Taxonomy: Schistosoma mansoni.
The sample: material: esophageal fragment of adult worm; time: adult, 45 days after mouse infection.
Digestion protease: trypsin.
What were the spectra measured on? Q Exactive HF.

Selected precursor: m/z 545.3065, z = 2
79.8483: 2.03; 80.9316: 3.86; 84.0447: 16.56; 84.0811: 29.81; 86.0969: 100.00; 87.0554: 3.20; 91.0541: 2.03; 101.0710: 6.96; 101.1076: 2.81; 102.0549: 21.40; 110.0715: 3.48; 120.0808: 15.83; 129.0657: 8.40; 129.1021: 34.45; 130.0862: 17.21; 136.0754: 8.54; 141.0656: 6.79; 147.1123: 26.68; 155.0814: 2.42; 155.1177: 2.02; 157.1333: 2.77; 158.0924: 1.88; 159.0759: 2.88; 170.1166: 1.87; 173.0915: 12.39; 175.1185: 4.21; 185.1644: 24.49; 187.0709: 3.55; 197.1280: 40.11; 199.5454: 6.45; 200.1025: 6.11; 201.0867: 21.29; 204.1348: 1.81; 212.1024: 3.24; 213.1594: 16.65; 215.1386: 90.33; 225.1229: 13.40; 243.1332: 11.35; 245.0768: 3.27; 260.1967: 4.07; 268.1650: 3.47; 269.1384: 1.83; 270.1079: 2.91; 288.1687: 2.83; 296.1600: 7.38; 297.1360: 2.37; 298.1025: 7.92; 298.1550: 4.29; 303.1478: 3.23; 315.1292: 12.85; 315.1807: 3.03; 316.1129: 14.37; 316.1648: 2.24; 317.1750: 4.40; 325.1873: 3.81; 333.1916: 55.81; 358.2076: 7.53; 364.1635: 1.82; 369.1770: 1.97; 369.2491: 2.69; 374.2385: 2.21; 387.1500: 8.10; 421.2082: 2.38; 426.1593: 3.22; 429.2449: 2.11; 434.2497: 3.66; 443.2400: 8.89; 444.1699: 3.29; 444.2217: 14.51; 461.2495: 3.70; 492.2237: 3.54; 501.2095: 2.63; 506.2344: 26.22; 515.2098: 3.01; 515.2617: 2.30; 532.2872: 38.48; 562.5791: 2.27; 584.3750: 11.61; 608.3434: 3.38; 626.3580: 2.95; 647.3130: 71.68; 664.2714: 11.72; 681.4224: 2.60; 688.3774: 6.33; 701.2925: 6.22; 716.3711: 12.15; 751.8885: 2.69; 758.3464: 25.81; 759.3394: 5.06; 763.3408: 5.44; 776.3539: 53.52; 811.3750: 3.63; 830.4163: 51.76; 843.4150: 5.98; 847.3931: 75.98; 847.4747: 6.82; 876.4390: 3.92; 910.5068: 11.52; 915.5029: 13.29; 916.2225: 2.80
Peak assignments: 147.1123 y1+ +K, 260.1967 y2+ +L, 374.2385 y3+ +N, 584.3750 y5+ +PL, 506.2344 b4+, 716.3711 b6+ +PL, 830.4163 b7+ +N, 129.1021 y1-H2O+, 130.0862 y1-NH3+, 688.3774 a6+, 325.1873 int(PLN), 84.0811 K-NH3 immonium, 86.0969 L/I immonium, 87.0554 N immonium, 101.1076 K immonium, 120.0808 F immonium
Sequences that fit:
  FSRDPLNLK [0.90]
Modified residues: none | Monoisotopic mass: 1088.5978 Da | Protein match: Large ribosomal subunit protein eL28 (G4VSC8) | Location: 25-33 | Organism: Schistosoma mansoni | Measured neutral mass: 1088.598 Da
Likely co-fragmented peptide: ELAEDAQWK, charge 2, m/z 545.26; its peaks: 243.1332 b2+, 333.1916 y2+, 461.2495 y3+, 532.2872 y4+, 647.3130 y5+, 776.3539 y6+, 847.3931 y7+